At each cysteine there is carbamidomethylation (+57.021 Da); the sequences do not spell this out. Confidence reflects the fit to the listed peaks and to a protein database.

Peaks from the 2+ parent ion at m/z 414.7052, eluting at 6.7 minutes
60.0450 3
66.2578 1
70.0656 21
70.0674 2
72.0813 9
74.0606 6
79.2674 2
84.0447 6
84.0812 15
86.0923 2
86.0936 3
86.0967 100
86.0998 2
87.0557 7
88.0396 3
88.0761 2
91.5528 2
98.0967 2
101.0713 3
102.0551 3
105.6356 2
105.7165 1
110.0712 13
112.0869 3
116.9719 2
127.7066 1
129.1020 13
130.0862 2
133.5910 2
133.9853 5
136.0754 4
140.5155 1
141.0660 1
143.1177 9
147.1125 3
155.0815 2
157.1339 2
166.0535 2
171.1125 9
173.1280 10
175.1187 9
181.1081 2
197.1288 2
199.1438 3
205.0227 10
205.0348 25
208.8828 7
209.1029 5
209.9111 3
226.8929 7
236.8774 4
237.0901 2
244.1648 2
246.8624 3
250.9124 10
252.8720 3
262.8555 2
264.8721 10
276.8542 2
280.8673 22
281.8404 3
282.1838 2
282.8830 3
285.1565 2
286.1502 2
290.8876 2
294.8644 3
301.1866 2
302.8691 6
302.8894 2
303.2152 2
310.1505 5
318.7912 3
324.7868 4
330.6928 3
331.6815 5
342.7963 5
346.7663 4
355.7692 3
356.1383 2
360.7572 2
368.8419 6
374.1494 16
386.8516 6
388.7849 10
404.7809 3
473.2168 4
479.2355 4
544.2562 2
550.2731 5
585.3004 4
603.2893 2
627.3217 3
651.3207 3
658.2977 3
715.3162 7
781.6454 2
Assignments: 72.0813 (imm. V), 86.0967 (imm. L/I), 87.0557 (imm. N), 102.0551 (y1-64), 110.0712 (imm. H), 143.1177 (a2), 166.0535 (y1), 171.1125 (b2), 237.0901 (y2), 285.1565 (b3), 310.1505 (y3-64), 356.1383 (y3-18), 374.1494 (y3), 473.2168 (y4), 544.2562 (y5), 651.3207 (y7-64), 658.2977 (y6), 715.3162 (y7)
Candidate peptides:
#1 LGNAVHAM[Oxidation] (0.95)
Chemical formula: C34H57N11O11S
Theoretical neutral mass: 827.3960 Da
Mass error: -0.2 ppm
Share of listed intensity explained: 36%
Cleavages seen: 7 of 7
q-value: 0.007
Protein: Carnitine O-palmitoyltransferase 1, muscle isoform (Cpt1b, Q924X2)
Taxon: Mus musculus
Precursor neutral mass: 827.396 Da
Residues whose order the peaks leave open: none

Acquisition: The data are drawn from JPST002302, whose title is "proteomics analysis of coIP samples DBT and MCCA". Organism: Mus musculus. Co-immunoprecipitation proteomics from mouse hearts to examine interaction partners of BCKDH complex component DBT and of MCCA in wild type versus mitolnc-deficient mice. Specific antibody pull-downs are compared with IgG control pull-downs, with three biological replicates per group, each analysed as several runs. Experimental condition: genotype: wild type; treatment: IgG control pull-down. Digestion of the proteins employed trypsin. Mass spectrometer Q Exactive, fragmentation HCD.